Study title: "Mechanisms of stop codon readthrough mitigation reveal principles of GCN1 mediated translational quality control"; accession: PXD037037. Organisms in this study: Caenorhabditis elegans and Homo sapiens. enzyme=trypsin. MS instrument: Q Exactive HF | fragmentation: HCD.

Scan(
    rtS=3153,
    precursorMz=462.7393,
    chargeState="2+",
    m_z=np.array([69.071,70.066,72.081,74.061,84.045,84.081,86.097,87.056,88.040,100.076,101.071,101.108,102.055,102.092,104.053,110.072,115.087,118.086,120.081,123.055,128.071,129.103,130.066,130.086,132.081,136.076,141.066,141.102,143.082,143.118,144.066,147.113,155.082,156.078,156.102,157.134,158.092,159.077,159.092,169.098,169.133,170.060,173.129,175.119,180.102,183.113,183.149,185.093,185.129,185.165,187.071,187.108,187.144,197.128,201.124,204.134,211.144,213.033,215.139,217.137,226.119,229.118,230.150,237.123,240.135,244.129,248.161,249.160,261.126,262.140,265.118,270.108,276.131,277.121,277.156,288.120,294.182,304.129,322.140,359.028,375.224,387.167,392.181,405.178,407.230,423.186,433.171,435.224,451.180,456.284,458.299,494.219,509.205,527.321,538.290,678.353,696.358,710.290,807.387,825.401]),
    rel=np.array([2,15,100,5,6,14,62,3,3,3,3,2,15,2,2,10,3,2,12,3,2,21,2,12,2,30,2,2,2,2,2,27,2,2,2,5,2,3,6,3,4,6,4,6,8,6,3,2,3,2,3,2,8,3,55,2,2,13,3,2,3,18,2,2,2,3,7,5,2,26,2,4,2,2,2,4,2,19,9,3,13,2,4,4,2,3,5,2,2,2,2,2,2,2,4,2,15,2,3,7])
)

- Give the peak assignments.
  {"147.11": "y1 +K", "262.14": "y2 +D", "375.22": "y3 +I", "538.29": "y4 +Y", "696.36": "y6 +GT", "825.40": "y7 +E", "229.12": "b2 +VE", "129.10": "y1-18", "130.09": "y1-17", "244.13": "y2-18", "807.39": "y7-18", "201.12": "a2", "141.07": "internal-GT-18", "159.08": "internal-GT", "187.07": "internal-EG", "237.12": "internal-TY-28", "249.16": "internal-YI-28", "265.12": "internal-TY", "270.11": "internal-EGT-18", "277.16": "internal-YI", "288.12": "internal-EGT", "304.13": "internal-GTY-18", "322.14": "internal-GTY", "392.18": "internal-YID", "435.22": "internal-GTYI", "451.18": "internal-EGTY", "72.08": "imm. V", "74.06": "imm. T", "84.05": "imm. E-18", "84.08": "imm. K-17", "86.10": "imm. L/I", "88.04": "imm. D", "101.11": "imm. K", "102.06": "imm. E", "136.08": "imm. Y"}

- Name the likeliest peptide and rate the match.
  VEGTYIDK
Confidence: 0.99

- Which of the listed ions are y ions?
  y1, y2, y3, y4, y6 and y7.

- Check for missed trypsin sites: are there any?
  No missed cleavages.

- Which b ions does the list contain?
  b2.

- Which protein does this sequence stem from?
  Small ribosomal subunit protein uS17 (rps-11, Q20206, Caenorhabditis elegans), residues 48 to 55.